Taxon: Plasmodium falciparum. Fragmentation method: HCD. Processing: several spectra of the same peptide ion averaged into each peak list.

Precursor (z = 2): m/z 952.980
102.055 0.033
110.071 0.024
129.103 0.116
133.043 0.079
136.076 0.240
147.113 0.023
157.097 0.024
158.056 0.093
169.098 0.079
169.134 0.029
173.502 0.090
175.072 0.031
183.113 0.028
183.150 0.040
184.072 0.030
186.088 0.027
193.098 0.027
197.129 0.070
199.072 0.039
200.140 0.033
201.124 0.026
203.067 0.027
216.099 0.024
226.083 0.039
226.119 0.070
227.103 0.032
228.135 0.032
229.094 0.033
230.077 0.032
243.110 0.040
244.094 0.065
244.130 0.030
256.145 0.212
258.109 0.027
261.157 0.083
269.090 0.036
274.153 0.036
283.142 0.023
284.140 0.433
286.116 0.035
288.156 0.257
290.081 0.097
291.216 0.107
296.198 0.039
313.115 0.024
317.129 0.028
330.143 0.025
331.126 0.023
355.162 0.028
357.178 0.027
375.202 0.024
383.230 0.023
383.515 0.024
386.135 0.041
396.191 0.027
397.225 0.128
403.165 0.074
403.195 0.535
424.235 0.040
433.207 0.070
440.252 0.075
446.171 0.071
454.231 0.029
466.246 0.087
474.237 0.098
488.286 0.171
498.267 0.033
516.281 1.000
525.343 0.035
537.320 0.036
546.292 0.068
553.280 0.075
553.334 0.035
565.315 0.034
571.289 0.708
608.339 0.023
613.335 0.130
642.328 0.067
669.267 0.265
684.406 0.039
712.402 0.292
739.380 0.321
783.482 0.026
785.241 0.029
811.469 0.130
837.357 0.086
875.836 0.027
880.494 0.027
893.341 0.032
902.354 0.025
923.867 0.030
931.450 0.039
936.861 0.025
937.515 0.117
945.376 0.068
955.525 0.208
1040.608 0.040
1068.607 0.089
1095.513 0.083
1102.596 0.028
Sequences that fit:
1) (itraq4)-EEIPVVSGIPAPWLSS(ph) 70%
2) (itraq4)-EEIPVVSGIPAPWLS(ph)S 30%
The site of the modification is ambiguous.
Fragment ions (top candidate): [(102.055, "imm. E"), (169.098, "int(PA)"), (169.134, "int(PV-CO)"), (175.072, "y2-H3PO4"), (183.113, "int(LS-H2O)"), (197.129, "int(PV)"), (201.124, "int(LS)"), (226.119, "int(VSG-H2O)"), (244.130, "int(VSG)"), (256.145, "int(PW-CO)"), (274.153, "b1"), (284.140, "int(PW)"), (288.156, "y3-H3PO4"), (296.198, "int(PVV)"), (375.202, "a2"), (383.230, "int(PVVS)"), (386.135, "y3"), (397.225, "int(PWL)"), (403.195, "b2"), (440.252, "int(PVVSG)"), (474.237, "y4-H3PO4"), (488.286, "a3"), (498.267, "b3-H2O"), (516.281, "b3"), (553.334, "int(PVVSGI)"), (565.315, "int(PAPWL)"), (571.289, "y5-H3PO4"), (613.335, "b4"), (642.328, "y6-H3PO4"), (669.267, "y5"), (684.406, "a5"), (712.402, "b5"), (739.380, "y7-H3PO4"), (783.482, "a6"), (811.469, "b6"), (837.357, "y7"), (880.494, "b7-H2O"), (937.515, "b8-H2O"), (955.525, "b8"), (1040.608, "a9"), (1068.607, "b9")]